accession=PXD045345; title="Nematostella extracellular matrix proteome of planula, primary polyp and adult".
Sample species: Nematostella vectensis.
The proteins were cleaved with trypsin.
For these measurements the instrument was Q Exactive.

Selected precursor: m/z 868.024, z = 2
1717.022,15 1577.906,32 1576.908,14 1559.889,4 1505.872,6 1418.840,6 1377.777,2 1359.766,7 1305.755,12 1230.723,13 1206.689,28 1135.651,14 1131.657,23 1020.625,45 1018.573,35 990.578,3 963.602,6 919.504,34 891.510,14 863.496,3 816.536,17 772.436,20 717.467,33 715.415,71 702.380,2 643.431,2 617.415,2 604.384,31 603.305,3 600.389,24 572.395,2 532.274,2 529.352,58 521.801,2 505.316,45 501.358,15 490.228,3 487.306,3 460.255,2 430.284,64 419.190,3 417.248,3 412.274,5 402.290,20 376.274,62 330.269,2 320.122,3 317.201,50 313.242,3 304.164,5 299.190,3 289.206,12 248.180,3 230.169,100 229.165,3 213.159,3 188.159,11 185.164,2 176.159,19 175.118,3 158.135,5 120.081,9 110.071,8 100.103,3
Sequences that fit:
1. [+229.1629]-SLVADGFVLVEK[+229.1629]: almost certain, 99%
Molecular formula: C75[13C]8H137N15[15N]2O22
Monoisotopic mass: 1734.0333 Da
Matched intensity: 85%
Cleavages seen: 11 of 11
Protein: Staphylococcal nuclease domain-containing protein 1 (NEMVEDRAFT_v1g183195, A7RXU0)
Position in protein: 841-852
Species: Nematostella vectensis
Order not shown by the fragments: none
Labelled peaks: 120.08 -> imm. F, 185.16 -> LV-CO internal, 213.16 -> LV internal, 230.17 -> tag ion, 289.21 -> a1, 304.16 -> GFV internal, 317.20 -> b1, 320.12 -> DGF internal, 376.27 -> y1, 402.29 -> a2, 412.27 -> b2-H2O, 417.25 -> GFVL internal, 419.19 -> DGFV internal, 430.28 -> b2, 487.31 -> y2-H2O, 501.36 -> a3, 505.32 -> y2, 529.35 -> b3, 572.40 -> a4, 600.39 -> b4, 604.38 -> y3, 715.42 -> b5, 717.47 -> y4, 772.44 -> b6, 816.54 -> y5, 891.51 -> a7, 919.50 -> b7, 963.60 -> y6, 990.58 -> a8, 1018.57 -> b8, 1020.63 -> y7, 1131.66 -> b9, 1135.65 -> y8, 1206.69 -> y9, 1230.72 -> b10, 1305.76 -> y10, 1359.77 -> b11, 1418.84 -> y11